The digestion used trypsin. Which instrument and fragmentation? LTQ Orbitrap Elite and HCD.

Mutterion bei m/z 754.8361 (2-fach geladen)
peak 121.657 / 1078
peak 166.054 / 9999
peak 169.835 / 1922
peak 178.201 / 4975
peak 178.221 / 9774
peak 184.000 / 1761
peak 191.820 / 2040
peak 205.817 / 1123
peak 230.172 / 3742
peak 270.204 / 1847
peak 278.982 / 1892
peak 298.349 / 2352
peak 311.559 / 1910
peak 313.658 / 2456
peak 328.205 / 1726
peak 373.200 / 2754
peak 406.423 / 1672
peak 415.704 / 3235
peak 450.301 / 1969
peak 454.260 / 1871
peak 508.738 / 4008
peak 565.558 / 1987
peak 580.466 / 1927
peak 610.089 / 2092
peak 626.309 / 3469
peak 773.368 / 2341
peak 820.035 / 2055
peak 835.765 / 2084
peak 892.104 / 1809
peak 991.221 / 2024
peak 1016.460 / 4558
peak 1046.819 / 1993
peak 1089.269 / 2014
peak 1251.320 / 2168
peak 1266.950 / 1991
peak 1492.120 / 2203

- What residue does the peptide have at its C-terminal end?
  M, methionine.

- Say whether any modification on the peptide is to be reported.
  Yes. To report: a TMT 6/10/11-plex tag on the N-terminus and oxidation on M13.

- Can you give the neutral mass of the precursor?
  Using (m/z − 1.00728) × 2, the mass is 1507.658 Da.

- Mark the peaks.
  166.054: y_1, 454.260: b_2, 626.309: b_4, 773.368: b_5, 415.704: b_6(2+), 1016.460: b_8, 508.738: b_8(2+), 230.172: cleaved tag

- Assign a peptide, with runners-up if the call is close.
  1) (tmt)-HSGDFGADAQGAM(ox) [very high]

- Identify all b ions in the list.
  b2, b4, b5, b6 and b8.

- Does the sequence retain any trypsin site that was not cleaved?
  No, none.